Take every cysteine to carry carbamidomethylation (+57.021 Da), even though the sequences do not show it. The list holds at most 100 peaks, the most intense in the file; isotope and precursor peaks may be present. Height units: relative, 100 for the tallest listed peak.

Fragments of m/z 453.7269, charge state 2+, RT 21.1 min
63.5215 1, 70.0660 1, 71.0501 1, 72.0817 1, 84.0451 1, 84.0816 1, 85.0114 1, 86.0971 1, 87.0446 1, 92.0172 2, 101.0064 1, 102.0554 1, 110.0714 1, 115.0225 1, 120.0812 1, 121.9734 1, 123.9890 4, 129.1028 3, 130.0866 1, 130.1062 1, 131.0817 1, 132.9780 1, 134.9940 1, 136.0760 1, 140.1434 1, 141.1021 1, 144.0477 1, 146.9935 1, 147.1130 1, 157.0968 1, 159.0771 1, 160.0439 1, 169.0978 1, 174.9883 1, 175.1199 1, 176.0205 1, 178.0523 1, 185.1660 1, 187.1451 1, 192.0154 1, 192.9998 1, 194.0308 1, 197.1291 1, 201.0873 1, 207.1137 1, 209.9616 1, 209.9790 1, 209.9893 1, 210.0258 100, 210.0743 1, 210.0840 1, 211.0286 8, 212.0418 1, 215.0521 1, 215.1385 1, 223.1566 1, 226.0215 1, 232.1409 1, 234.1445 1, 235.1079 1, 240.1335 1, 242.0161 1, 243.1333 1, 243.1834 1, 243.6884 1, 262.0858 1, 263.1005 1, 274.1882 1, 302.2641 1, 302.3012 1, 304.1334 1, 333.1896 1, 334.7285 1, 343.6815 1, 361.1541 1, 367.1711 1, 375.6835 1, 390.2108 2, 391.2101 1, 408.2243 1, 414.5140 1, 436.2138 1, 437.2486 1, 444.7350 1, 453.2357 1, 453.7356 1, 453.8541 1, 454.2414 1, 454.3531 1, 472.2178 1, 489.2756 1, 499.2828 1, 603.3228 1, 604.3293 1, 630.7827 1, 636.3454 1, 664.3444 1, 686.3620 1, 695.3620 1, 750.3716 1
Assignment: GVM[Oxidation]NVGTGR
Confidence in the match: 90%
Share of listed intensity explained: 8%; Bonds covered: 7 of 8; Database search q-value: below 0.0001; Source protein: Lipoprotein (Esi_0202_0039, D8LI59); Position in protein: 139-147; Species: Ectocarpus siliculosus; Measured neutral mass: 905.439 Da
Peak labels: 72.0817 [imm V], 129.1028 [a(2)], 130.1062 [a(2) M+1], 157.0968 [b(2)], 175.1199 [y(1)], 232.1409 [y(2)], 240.1335 [b(3)-CH4SO], 304.1334 [b(3)], 333.1896 [y(3)], 343.6815 [y(7)-CH4SO(2+)], 367.1711 [y(7)-NH3(2+)], 375.6835 [y(7)(2+)], 390.2108 [y(4)], 391.2101 [y(4) M+1], 489.2756 [y(5)], 603.3228 [y(6)], 604.3293 [y(6) M+1], 686.3620 [y(7)-CH4SO]

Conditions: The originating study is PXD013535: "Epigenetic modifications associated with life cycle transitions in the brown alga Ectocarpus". The specimen is from Ectocarpus siliculosus. Experimental condition: strain: Ec32; material: histones from isolated nuclei; extract: acid-extracted histones, SDS-PAGE gel band, protease digest. Proteolysis: trypsin. The instrument in this experiment was Q Exactive HF-X; ions were fragmented by HCD.